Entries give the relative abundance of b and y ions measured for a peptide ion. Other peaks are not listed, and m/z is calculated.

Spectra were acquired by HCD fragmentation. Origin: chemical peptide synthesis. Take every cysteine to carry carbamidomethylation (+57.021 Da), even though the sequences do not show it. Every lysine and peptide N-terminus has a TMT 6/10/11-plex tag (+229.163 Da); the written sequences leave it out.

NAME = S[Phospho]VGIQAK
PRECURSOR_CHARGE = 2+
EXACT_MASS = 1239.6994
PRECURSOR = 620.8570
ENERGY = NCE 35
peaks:
(376.276;86) y1
(397.169;68) b1
(447.313;82) y2
(496.237;4) b2
(553.258;18) b3
(575.371;100) y3
(666.343;20) b4
(688.456;20) y4
(745.477;74) y5
(794.401;11) b5
(844.545;43) y6
(865.438;6) b6

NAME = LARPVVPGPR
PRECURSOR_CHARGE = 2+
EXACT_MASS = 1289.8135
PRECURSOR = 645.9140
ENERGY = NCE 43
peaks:
(175.119;56) y1
(272.172;19) y2
(329.193;8) y3
(343.254;84) b1
(383.760;22) b5²⁺
(414.291;48) b2
(426.246;81) y4
(433.295;22) b6²⁺
(439.272;5) y8²⁺
(474.791;6) y9²⁺
(481.821;16) b7²⁺
(510.332;19) b8²⁺
(525.314;8) y5
(558.858;11) b9²⁺
(570.393;30) b3
(624.383;8) y6
(667.445;5) b4
(721.436;100) y7
(766.514;17) b5
(865.582;27) b6
(948.574;3) y9
(962.635;3) b7
(1019.656;21) b8

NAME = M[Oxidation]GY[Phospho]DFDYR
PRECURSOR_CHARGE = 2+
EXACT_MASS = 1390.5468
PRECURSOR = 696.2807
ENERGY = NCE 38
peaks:
(175.119;17) y1
(338.182;100) y2
(377.206;2) b1
(453.209;2) y3
(600.278;6) y4
(792.284;2) b4
(1015.356;3) y7
(1054.379;2) b6